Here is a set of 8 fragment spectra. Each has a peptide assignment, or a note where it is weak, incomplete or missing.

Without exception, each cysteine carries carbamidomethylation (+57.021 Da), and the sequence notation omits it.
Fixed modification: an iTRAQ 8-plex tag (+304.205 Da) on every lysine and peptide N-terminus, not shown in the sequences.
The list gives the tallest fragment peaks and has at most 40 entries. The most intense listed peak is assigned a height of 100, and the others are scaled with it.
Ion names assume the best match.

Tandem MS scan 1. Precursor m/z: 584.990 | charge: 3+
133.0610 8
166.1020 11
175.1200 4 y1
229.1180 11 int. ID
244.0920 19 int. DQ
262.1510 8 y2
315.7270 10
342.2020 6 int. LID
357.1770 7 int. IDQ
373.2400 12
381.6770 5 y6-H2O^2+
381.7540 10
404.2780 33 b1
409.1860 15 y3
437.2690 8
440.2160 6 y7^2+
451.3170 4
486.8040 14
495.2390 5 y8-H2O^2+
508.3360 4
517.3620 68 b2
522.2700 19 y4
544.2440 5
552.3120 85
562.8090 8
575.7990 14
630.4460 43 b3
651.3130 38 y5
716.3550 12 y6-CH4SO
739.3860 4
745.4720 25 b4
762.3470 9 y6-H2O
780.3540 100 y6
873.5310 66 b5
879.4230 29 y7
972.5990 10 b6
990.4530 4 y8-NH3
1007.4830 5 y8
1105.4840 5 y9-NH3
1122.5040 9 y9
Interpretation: VLIDQVEELM[Oxidation]SR picked at isotope +1
Certainty: 0.99
Calculated mass: 1750.9442 Da; Organism: Phaeodactylum tricornutum; Observed mass: 1751.948 Da (M+1 peak)

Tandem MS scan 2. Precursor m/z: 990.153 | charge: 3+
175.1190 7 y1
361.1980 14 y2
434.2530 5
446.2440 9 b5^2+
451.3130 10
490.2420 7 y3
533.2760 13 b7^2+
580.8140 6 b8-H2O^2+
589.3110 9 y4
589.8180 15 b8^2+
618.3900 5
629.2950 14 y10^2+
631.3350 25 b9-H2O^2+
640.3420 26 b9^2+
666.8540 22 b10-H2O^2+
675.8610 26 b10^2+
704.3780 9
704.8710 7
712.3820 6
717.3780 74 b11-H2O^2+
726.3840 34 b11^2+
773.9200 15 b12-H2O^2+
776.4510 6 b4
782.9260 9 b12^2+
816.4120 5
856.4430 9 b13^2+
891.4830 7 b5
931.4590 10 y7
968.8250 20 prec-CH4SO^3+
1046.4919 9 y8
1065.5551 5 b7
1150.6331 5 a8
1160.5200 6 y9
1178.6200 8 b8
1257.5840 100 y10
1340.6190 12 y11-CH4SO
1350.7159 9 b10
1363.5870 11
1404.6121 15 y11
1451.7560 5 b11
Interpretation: RLSDDSSLTATLM[Oxidation]PNDNLN[Deamidated]VEWR
Certainty: 0.65
Close rivals: RLSDDSSLTATLM[Oxidation]PNDN[Deamidated]LNVEWR, 0.30
Positional isomers that this scan does not fully resolve.
Observed mass: 2967.437 Da

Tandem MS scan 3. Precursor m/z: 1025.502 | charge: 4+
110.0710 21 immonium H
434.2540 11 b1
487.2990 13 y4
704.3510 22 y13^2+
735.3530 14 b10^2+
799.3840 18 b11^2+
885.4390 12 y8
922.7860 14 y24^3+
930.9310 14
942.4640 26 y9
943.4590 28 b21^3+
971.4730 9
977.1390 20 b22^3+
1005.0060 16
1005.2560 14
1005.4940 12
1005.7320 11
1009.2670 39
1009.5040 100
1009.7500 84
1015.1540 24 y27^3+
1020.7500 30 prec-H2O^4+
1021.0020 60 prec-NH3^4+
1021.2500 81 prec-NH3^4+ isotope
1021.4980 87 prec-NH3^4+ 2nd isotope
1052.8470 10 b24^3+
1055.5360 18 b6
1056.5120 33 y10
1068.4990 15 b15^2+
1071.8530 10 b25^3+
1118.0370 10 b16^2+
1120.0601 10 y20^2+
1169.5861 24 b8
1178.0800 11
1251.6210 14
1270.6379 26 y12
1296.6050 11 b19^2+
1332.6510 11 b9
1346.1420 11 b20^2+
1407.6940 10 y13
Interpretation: EFM[Oxidation]VLDGGYHQFDYLVLDEVHTLNGPEGDALQR picked at isotope +1
Certainty: 0.99
Calculated mass: 4096.9784 Da; Organism: Phaeodactylum tricornutum; Observed mass: 4097.979 Da (M+1 peak)

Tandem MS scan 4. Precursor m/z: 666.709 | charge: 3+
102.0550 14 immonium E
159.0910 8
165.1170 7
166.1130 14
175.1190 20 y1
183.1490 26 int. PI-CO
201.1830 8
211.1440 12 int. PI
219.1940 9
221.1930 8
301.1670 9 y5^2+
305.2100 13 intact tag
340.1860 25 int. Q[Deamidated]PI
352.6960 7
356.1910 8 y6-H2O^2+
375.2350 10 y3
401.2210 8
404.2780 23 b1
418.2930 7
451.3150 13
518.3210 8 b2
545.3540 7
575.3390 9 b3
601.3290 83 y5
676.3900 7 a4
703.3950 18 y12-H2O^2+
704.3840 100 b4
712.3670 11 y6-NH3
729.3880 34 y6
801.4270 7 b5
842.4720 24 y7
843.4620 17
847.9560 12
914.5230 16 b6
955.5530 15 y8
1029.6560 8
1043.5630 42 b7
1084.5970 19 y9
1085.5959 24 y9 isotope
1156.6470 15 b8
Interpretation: VNGQ[Deamidated]PIELIQPESLR
Certainty: 0.98
Calculated mass: 1997.1100 Da; Organism: Phaeodactylum tricornutum; Observed mass: 1997.105 Da

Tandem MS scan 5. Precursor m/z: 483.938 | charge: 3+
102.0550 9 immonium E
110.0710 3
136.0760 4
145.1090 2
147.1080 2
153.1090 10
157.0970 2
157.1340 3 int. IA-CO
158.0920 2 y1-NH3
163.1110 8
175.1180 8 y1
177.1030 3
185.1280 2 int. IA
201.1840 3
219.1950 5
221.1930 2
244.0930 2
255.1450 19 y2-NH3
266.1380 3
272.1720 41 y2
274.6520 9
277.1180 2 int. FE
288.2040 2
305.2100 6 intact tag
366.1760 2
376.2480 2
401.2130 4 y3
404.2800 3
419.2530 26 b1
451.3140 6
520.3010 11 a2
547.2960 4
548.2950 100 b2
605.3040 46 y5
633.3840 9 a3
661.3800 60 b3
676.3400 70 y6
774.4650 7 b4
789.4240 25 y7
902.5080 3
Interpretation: NELIAGFEPR
Certainty: 0.99
Calculated mass: 1448.7930 Da; Organism: Phaeodactylum tricornutum; Observed mass: 1448.792 Da

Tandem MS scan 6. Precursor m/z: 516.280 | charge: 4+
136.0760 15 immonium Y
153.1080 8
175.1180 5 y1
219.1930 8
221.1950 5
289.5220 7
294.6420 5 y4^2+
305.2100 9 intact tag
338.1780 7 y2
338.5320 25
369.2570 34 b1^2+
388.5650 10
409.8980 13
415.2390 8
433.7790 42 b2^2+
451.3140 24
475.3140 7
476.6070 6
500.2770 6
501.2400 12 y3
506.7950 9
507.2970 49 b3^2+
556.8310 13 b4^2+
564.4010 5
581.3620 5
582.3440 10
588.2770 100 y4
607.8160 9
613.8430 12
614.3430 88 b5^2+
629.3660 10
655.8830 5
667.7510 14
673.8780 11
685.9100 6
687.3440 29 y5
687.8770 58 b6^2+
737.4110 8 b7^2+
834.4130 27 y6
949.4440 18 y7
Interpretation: KEM[Oxidation]VDFVSYYR picked at isotope +1
Certainty: 0.99
Calculated mass: 2060.0862 Da; Organism: Phaeodactylum tricornutum; Observed mass: 2061.091 Da (M+1 peak)

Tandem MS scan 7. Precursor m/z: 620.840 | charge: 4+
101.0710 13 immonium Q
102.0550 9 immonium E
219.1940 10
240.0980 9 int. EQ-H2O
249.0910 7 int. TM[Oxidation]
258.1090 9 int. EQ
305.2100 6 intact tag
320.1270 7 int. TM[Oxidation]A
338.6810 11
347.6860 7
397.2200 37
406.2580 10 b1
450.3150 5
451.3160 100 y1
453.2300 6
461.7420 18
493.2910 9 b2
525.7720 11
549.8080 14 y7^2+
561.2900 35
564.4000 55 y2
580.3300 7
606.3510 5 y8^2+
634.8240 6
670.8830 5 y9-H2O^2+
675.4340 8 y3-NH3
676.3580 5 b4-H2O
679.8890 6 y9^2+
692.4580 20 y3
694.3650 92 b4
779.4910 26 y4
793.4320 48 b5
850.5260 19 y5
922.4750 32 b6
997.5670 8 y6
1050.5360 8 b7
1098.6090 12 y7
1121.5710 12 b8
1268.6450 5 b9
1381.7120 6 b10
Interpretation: TSSNVEQAFLTM[Oxidation]ASQIK picked at isotope +1
Certainty: 0.99
Calculated mass: 2478.3249 Da; Organism: Phaeodactylum tricornutum; Observed mass: 2479.331 Da (M+1 peak)

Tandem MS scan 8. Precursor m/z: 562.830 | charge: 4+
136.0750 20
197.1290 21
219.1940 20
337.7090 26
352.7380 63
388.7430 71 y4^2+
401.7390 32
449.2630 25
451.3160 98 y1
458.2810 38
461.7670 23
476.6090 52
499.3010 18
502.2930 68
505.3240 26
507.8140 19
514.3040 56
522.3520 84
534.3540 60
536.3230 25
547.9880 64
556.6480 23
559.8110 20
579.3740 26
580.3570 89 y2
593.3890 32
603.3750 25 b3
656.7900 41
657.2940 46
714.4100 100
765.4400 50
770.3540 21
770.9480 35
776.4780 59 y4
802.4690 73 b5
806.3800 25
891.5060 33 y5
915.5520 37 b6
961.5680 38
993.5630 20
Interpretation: ALNAQIVGVSVDPVEK picked at isotope +1
Certainty: 0.90
Calculated mass: 2246.3096 Da; Organism: Phaeodactylum tricornutum; Observed mass: 2247.291 Da (M+1 peak)

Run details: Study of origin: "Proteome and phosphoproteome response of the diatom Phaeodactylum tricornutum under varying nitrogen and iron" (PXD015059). The sample material stems from Phaeodactylum tricornutum. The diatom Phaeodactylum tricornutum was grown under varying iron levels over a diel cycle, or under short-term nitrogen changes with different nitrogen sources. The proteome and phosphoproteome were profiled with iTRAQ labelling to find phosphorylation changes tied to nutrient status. Digestion protease: trypsin. Mass spectrometer: LTQ Orbitrap Velos.